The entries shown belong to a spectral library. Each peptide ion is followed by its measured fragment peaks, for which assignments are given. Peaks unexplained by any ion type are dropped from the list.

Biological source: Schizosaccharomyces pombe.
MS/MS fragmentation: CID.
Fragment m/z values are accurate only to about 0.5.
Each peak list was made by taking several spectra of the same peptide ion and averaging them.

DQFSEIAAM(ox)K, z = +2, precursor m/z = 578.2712
226.1 8 b2-H2O
244.1 28 b2
365.3 17 y3
391.3 19 b3
436.3 39 y4
478.3 8 b4
549.3 28 y5
550.2 8 y5 M+1
589.3 10 b5-H2O
607.3 11 b5
678.4 18 y6
679.4 8 y6 M+1
702.4 7 b6-H2O
720.4 32 b6
765.4 90 y7
766.5 23 y7 M+1
862.4 9 b8
894.5 8 y8-H2O
912.5 100 y8
913.5 23 y8 M+1
1009.6 8 b9
ID confidence: 99%

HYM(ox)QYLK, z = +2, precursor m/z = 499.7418
273.2 31 a2
301.1 85 b2
491.0 88 precursor-H2O++
576.3 32 b4
577.3 9 b4 M+1
698.3 80 y5
699.4 22 y5 M+1
739.2 42 b5
740.3 15 b5 M+1
852.4 76 b6
853.4 35 b6 M+1
861.4 100 y6
862.4 42 y6 M+1
ID confidence: 99%